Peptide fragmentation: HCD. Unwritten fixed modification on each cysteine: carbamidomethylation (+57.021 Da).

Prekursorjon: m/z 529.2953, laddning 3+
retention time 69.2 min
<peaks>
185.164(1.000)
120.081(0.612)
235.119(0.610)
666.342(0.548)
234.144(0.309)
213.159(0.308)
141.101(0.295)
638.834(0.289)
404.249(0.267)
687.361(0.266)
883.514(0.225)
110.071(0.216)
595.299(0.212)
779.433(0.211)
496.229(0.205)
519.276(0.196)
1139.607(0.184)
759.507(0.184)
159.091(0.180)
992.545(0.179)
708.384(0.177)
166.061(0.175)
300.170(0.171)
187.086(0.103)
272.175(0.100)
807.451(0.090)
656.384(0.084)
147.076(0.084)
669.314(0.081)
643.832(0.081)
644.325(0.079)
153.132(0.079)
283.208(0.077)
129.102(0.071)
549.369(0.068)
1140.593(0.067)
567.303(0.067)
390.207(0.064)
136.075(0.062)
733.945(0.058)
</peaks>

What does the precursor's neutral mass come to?
1584.864 Da, the result of (m/z minus 1.00728) times 3.

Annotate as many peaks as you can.
* 110.07 = Imm-H
* 120.08 = Imm-F
* 129.10 = y1-H2O
* 185.16 = a2
* 213.16 = b2
* 234.14 = y2
* 235.12 = int(PH)
* 404.25 = y4
* 496.23 = int(PHFN)
* 519.28 = y5
* 595.30 = int(PHFNV)
* 638.83 = y11++
* 666.34 = y6
* 687.36 = y12++
* 708.38 = b6
* 779.43 = y7
* 807.45 = b7
* 992.55 = y9
* 1139.61 = y10

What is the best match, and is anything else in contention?
VLPHFNVLFDGLSK, very strong